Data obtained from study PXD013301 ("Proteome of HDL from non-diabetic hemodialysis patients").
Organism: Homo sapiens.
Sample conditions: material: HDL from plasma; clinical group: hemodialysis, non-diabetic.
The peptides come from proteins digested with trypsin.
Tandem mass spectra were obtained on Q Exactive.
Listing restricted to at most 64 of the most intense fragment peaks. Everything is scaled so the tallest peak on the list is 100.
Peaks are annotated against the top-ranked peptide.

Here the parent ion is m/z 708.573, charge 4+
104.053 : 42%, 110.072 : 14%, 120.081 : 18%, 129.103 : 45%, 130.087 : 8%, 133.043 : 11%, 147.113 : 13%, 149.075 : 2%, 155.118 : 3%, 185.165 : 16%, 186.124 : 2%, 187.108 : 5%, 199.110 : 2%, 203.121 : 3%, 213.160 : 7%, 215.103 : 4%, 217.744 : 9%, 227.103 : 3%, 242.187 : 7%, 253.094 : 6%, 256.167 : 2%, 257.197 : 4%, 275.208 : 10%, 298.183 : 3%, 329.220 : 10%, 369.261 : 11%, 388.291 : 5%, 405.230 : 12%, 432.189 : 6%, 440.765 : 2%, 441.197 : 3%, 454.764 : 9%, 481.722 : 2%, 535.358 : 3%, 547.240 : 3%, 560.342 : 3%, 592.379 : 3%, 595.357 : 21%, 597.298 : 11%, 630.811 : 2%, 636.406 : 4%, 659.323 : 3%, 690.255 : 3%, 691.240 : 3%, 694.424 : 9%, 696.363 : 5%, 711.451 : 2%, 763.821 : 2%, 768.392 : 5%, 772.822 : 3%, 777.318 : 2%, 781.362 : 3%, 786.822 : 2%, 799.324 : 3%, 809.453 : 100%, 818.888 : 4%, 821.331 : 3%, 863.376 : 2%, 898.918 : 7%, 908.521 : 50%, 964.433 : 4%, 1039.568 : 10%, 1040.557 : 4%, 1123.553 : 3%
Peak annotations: none
Putative peptide: unassigned